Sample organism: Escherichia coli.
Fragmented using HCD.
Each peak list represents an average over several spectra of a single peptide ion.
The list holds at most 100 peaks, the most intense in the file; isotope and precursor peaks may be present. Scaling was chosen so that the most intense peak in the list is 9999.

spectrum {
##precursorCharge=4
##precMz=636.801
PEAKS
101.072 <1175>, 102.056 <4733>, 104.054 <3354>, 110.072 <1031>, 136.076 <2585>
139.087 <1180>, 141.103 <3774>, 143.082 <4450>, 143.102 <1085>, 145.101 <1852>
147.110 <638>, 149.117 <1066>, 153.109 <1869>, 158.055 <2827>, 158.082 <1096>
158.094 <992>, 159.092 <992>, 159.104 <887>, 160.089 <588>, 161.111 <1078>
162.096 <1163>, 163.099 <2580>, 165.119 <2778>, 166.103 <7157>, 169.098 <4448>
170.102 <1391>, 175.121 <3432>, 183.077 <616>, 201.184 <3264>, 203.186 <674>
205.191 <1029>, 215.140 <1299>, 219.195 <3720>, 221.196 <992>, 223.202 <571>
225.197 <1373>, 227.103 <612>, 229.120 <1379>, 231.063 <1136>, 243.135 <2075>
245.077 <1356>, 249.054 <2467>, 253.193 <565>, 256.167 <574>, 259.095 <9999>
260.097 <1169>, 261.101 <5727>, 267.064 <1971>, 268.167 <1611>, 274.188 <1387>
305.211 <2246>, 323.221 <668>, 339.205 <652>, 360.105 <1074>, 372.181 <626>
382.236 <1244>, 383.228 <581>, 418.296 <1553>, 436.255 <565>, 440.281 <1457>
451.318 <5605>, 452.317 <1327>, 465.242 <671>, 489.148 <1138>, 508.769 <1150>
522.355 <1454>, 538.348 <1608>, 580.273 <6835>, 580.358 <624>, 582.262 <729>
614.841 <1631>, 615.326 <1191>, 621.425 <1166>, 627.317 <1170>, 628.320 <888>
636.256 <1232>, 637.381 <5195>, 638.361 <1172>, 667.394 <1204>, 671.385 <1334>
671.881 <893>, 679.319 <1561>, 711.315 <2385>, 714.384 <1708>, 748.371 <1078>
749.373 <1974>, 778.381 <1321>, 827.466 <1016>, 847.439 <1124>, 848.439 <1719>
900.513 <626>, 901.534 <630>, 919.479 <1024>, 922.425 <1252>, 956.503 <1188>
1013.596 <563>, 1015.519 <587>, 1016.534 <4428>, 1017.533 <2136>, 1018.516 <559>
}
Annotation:
102.06  immonium E
104.05  immonium M
158.09  y1-NH3
175.12  y1
274.19  y2
305.21  cleaved tag
465.24  b1
580.27  b2
614.84  y10-H2O^2
615.33  y10-NH3^2
679.32  y5
711.32  b3
714.38  y6-CH4SO
778.38  y6
827.47  y7-CH4SO
956.50  y8-CH4SO
Interpretation: (+304.21)-C(+57.02)DMVDDEELLELVEM(+15.99)EVR 90%
Elemental formula: C98[13C]7H174N25[15N]O40S3
Monoisotopic mass: 2543.1748 Da
Matched intensity: 20%
Residues the ladder does not order: V4-L12, E14-E16